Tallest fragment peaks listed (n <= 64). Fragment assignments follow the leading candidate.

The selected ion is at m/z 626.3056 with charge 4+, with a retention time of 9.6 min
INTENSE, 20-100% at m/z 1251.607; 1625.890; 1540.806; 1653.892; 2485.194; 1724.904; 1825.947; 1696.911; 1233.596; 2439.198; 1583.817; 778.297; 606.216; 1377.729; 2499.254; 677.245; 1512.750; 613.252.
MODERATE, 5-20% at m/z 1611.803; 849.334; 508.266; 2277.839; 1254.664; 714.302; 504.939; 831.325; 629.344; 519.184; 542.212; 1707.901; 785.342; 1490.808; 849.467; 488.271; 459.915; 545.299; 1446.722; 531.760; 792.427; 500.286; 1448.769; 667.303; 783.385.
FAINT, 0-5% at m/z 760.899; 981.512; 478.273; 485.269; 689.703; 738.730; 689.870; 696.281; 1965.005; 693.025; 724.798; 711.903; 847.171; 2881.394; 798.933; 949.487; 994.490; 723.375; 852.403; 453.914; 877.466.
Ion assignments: y_4 (519.184), y_5 (606.216), y_6 (677.245), y_7 (778.297), y_8 (849.334), b_4 (500.286), b_12 (1377.729), b_12+++ (459.915), b_13 (1540.806), b_14 (1653.892), b_15 (1724.904), b_16 (1825.947), y_5-CH4SO (542.212), y_6-CH4SO (613.252), y_7-CH4SO (714.302), y_8-CH4SO (785.342), y_8-H2O (831.325), b_15-NH3 (1707.901), a_14 (1625.890), a_15 (1696.911), p++ (1251.607)
Putative peptide: SQKRPSQRHGSKYLATASTM[Oxidation]DH
Estimated probability: 90%
Mods: oxidation on M20
Molecular formula: C103H168N36O35S
Calculated mass: 2501.2194 Da
Mass error: -10.4 ppm
Cleavages seen: 8 of 21
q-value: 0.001
Precursor neutral mass: 2501.193 Da
Order not fixed by the main ion series: S1-R4, P5-K12, T19-H22

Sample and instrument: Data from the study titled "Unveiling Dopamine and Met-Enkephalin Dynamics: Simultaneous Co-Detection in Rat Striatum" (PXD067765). organism=Rattus norvegicus. Recorded for this sample: material: striatal slice releasate; extract: C18 microbead capture. No protease was used to prepare these peptides. These spectra were measured on timsTOF Pro 2.